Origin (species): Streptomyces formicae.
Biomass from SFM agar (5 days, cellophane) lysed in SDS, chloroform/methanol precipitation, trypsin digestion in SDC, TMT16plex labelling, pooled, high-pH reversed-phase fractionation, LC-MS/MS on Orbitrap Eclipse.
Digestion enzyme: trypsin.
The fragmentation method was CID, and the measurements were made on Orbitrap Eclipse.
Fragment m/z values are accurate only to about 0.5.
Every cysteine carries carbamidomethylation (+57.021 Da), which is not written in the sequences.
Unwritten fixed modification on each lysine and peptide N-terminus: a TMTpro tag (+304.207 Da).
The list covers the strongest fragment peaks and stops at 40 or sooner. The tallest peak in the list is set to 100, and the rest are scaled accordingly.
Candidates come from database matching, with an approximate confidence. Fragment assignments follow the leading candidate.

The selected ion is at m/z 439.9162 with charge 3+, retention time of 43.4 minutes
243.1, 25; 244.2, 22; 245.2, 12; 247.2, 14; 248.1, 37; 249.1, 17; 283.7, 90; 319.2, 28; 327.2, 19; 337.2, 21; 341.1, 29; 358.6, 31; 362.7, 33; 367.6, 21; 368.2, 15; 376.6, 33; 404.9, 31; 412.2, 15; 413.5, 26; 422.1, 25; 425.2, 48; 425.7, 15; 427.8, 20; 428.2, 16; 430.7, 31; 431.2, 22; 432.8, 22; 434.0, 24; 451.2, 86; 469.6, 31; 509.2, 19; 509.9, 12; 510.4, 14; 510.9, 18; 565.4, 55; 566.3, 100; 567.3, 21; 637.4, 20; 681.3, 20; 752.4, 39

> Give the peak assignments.
451.2	y1 +K
637.4	y3 +AD
319.2	y3^2
509.2	b2 +FG
681.3	b4 +GD
341.1	b4^2
283.7	y2^2 or b3^2
367.6	b5-18^2 or y4-18^2
376.6	y4^2 or b5^2
566.3	y2 or b3
752.4	y4 or b5

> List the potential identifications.
FGGDADK
Estimated confidence: 99%

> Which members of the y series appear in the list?
y1 and y3.

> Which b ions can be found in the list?
b2 and b4.